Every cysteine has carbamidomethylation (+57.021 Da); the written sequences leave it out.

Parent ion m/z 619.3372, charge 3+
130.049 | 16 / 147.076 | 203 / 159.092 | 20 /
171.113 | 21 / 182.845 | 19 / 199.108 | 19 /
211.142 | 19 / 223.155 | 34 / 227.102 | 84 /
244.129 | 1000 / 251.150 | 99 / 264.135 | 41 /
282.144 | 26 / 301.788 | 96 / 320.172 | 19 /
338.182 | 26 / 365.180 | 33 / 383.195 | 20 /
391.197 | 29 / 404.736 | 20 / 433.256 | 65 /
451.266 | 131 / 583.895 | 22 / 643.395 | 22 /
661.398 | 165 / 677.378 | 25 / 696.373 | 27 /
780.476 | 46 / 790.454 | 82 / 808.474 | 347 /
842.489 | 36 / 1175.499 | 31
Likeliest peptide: HLSLPLFPTTTIGSFPQ
Assignment confidence: high
Alternative assignments: n/a
Formula: C88H134N20O24
Explained intensity: 86%
Cleavages seen: 8 of 16
Protein's organism: Sordaria macrospora
Measured neutral mass: 1854.990 Da
Termini: one end was not made by the enzyme
Peak annotations:
130.049  y1-NH3
147.076  y1
171.113  int(IG)
199.108  int(PT)
211.142  int(LP)
223.155  a2
227.102  y2-NH3
244.129  y2
251.150  b2
320.172  b3-H2O
338.182  b3
391.197  y3
404.736  b7++
433.256  b4-H2O
451.266  b4
643.395  b6-H2O
661.398  b6
780.476  a7
790.454  b7-H2O
808.474  b7

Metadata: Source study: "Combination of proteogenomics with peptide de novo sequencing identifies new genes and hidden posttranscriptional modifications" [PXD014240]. The biological source of the sample is Sordaria macrospora. Sample conditions: strain: R19027 (wild type); genotype: wild type; genome: PRJNA391581; material: mycelium; time: 7 days; medium: BMM liquid medium; method: trypsin digestion, pH 8. Proteolytic enzyme: trypsin.